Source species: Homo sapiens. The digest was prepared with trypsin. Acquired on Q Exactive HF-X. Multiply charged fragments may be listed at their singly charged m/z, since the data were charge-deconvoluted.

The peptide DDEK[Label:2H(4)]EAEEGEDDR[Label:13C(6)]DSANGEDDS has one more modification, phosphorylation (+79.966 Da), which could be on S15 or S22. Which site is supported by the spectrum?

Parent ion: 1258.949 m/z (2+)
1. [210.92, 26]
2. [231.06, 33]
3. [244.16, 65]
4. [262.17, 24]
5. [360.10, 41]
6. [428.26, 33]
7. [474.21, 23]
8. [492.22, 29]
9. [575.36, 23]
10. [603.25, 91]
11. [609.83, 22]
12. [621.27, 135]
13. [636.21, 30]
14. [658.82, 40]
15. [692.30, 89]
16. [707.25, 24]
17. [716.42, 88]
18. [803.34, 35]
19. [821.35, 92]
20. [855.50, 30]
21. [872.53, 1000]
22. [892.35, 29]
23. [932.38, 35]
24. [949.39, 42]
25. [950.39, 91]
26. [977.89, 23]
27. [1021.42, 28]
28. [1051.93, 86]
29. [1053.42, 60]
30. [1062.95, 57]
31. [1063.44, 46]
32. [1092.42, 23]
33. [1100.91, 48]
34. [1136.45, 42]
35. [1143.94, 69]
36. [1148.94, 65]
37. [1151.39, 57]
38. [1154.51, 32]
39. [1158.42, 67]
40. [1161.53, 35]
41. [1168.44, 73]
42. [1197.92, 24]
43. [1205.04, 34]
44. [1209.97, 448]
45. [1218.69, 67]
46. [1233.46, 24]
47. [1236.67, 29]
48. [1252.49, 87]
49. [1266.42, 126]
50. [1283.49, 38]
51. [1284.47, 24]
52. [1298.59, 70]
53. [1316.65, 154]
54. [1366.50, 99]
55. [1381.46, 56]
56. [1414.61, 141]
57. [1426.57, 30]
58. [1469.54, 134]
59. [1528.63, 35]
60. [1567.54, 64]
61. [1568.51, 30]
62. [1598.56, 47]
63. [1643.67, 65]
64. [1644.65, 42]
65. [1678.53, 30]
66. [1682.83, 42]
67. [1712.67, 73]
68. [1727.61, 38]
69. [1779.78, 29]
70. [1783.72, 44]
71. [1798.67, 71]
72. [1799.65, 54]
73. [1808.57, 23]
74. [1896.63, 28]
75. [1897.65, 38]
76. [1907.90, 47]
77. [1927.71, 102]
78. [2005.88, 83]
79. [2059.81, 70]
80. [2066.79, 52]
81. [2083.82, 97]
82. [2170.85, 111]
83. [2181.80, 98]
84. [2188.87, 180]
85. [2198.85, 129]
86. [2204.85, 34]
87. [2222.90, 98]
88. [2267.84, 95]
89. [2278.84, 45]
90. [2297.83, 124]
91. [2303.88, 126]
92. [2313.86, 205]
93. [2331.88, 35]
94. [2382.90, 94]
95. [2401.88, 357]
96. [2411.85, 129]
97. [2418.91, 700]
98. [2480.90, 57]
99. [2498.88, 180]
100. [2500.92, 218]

The modification sits at S15, so the peptide is DDEK[Label:2H(4)]EAEEGEDDR[Label:13C(6)]DS[Phospho]ANGEDDS. Supporting ion data: b(20)(2+) at 1148.94, b(19) at 2181.80 and b(21) at 2411.85. Fit: S15, not S22.

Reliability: firm
Ions assigned:
| m/z | ion |
|---|---|
| 231.06 | b(2) |
| 244.16 | int. EK[Label:2H(4)]-18 |
| 262.17 | int. EK[Label:2H(4)] |
| 360.10 | b(3) |
| 474.21 | b(4)-18 |
| 492.22 | b(4) |
| 603.25 | b(5)-18 |
| 621.27 | b(5) |
| 636.21 | y(6) |
| 692.30 | b(6) |
| 707.25 | y(7) |
| 803.34 | b(7)-18 |
| 821.35 | b(7) |
| 892.35 | b(16)-98(2+) |
| 932.38 | b(8)-18 |
| 949.39 | b(17)-98(2+) |
| 950.39 | b(8) |
| 977.89 | b(18)-98(2+) |
| 1053.42 | y(10)-98 |
| 1136.45 | b(10) |
| 1143.94 | y(20)(2+) |
| 1148.94 | b(20)(2+) |
| 1151.39 | y(10) |
| 1168.44 | y(11)-98 |
| 1197.92 | b(21)-17(2+) |
| 1209.97 | precursor-98(2+) |
| 1233.46 | b(11)-18 |
| 1266.42 | y(11) |
| 1283.49 | y(12)-98 |
| 1366.50 | b(12) |
| 1381.46 | y(12) |
| 1469.54 | y(14)-98 |
| 1528.63 | b(13) |
| 1567.54 | y(14) |
| 1598.56 | y(15)-98 |
| 1643.67 | b(14) |
| 1678.53 | y(15)-18 |
| 1712.67 | b(15)-98 |
| 1727.61 | y(16)-98 |
| 1783.72 | b(16)-98 |
| 1798.67 | y(17)-98 |
| 1808.57 | y(16)-17 |
| 1896.63 | y(17) |
| 1927.71 | y(18)-98 |
| 2059.81 | y(19)-98 |
| 2083.82 | b(19)-98 |
| 2181.80 | b(19) |
| 2188.87 | y(20)-98 |
| 2198.85 | b(20)-98 |
| 2278.84 | b(20)-18 |
| 2303.88 | y(21)-98 |
| 2313.86 | b(21)-98 |
| 2401.88 | y(21) |
| 2411.85 | b(21) |